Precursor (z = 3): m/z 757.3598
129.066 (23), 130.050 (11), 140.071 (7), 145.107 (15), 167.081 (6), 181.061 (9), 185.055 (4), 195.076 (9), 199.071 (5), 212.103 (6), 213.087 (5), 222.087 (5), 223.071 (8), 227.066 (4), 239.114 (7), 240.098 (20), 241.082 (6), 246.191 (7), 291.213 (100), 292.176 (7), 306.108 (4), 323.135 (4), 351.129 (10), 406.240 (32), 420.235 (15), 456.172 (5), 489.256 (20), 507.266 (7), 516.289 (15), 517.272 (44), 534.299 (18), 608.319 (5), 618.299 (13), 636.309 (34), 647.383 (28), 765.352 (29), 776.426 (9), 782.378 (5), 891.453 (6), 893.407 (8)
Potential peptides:
1. [iTRAQ4plex]-FQSEEQQQTEDELQDK[iTRAQ4plex] | 0.99
Mods: an iTRAQ 4-plex tag on the N-terminus and an iTRAQ 4-plex tag on K16; Monoisotopic mass: 2269.0590 Da; Precursor error: -0.6 ppm; Matched intensity: 67%; Bond coverage: 12 of 15; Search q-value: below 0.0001; Protein match: Beta-casein (CSN2, P02666); Protein positions: 48-63; Order not fixed by the main ion series: Q7-E10
Assignments:
y(1): 291.213
b(1): 292.176
y(2): 406.240
b(2): 420.235
b(3)-H2O: 489.256
b(3): 507.266
y(3)-H2O: 516.289
y(3)-NH3: 517.272
y(3): 534.299
b(4)-H2O: 618.299
b(4): 636.309
y(4): 647.383
b(5): 765.352
y(5): 776.426
y(6): 891.453
b(6): 893.407

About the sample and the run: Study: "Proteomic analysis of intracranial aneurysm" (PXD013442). The specimen is from Homo sapiens. The sample: material: brain vessel tissue; groups in itraq mix: control and three intracranial aneurysm subgroups (pooled). Digestion enzyme: trypsin. Instrument and fragmentation method: LTQ Orbitrap, HCD.